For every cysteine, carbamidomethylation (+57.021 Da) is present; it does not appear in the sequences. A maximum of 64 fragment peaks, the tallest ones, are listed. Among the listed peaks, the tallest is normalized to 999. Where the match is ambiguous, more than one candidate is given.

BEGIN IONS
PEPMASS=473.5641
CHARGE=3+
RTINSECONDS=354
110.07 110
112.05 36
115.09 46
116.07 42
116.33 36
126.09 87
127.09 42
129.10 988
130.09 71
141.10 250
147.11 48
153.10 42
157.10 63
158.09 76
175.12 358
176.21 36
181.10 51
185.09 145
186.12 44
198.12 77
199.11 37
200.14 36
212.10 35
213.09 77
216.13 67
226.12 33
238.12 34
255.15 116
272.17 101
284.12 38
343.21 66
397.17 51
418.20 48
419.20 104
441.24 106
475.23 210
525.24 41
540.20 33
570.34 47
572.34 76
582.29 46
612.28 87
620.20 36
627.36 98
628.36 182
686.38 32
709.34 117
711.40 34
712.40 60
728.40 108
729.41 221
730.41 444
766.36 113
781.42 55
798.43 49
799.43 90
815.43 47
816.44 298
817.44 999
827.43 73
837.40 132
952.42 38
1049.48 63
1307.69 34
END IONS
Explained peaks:
mz,ion
110.07,H immonium
158.09,y1-17
175.12,y1
186.12,b2
226.12,internal AGP
238.12,y4^2+
284.12,internal PDA
397.17,internal PSPD
418.20,y3
419.20,y8^2+
475.23,y4
525.24,y10^2+
582.29,b6
612.28,y5
709.34,y6
766.36,y7
837.40,y8
952.42,y9
1049.48,y10
Likeliest peptide: GKPSPDAGPHGQDR, very strong
PTMs: none
Formula: C58H91N21O21
Share of listed intensity explained: 23%
Cleavages seen: 10 of 13
Source protein: Reticulocalbin-3 (Rcn3, Q8BH97)
Protein positions: 20-33
Protein's organism: Mus musculus
Measured neutral mass: 1417.670 Da
Cleavage: one end was not made by the enzyme
Residues whose order the peaks leave open: G1-K2, P3-S4, Q12-D13

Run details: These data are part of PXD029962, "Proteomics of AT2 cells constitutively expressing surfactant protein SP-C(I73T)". Organism(s): Mus musculus. Conditions of this sample: strain: C57BL/6J; material: isolated lung alveolar type 2 cells; genotype: wild type (WT/CreERT). Peptides were generated by digestion with trypsin. MS/MS on Q Exactive HF, fragmentation by HCD.